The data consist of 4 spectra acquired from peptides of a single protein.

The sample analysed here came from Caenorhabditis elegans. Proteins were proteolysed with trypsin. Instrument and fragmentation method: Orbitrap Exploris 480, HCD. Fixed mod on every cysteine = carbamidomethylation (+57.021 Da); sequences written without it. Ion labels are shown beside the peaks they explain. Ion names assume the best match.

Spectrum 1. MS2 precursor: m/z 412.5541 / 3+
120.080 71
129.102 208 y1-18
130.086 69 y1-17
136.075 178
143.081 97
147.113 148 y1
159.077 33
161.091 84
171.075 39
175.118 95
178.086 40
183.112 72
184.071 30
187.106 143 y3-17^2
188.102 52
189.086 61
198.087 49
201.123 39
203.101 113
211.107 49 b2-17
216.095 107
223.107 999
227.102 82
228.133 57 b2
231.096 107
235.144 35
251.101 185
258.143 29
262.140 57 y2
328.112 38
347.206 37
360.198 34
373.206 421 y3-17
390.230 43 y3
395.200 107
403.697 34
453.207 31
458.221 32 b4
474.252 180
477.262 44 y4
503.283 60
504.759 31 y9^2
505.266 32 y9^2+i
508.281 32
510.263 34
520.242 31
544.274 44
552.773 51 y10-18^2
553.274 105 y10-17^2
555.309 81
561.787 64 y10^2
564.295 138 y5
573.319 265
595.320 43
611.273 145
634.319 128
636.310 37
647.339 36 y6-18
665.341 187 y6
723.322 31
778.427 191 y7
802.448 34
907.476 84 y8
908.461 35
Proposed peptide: INTELTSSKDK
P(correct): 0.99

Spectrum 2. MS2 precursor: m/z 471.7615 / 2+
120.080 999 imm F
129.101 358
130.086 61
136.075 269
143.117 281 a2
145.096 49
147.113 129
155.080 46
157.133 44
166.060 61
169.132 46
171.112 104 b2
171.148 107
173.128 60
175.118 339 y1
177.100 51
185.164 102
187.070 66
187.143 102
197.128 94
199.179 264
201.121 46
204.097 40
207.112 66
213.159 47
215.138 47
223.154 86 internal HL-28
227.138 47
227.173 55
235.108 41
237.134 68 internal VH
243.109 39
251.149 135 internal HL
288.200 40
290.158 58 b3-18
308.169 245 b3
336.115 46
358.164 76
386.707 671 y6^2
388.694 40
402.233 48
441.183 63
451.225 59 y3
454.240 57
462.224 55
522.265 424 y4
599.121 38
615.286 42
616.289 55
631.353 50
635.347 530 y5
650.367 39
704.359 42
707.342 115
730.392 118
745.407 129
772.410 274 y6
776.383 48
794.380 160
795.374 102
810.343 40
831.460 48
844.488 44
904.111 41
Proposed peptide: AVHLAFER
P(correct): 0.98

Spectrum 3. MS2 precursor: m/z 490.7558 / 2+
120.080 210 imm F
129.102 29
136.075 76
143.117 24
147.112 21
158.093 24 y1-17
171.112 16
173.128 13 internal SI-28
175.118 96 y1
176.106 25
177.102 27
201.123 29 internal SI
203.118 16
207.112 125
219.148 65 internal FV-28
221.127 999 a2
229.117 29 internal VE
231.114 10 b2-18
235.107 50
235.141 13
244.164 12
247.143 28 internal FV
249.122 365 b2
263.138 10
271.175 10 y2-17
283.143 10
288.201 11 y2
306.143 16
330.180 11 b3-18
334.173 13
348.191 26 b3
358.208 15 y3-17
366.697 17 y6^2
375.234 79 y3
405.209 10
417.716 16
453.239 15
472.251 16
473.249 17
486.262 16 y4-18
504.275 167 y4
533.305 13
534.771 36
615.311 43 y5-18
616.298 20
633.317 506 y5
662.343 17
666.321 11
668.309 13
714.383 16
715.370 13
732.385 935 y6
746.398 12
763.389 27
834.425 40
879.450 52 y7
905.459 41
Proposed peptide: TFVEESIR
P(correct): 0.99

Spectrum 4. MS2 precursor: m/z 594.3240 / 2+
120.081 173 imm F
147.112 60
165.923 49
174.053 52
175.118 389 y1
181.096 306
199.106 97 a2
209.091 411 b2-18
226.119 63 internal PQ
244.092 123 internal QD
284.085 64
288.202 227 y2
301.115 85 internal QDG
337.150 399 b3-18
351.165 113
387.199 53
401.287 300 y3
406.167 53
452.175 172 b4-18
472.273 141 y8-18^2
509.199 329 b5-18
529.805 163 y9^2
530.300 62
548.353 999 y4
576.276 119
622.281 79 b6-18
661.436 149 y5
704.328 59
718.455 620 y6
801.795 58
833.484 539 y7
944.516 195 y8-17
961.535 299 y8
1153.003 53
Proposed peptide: EPQDGIFLIR
P(correct): 0.99

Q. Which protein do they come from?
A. Phosphoinositide 3-kinase adapter subunit (aap-1, G5EDP9).

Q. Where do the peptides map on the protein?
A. AVHLAFER (157-164), TFVEESIR (233-240), INTELTSSKDK (242-252), EPQDGIFLIR (363-372).

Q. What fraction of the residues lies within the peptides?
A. Together they cover 37 out of 522 residues (7%).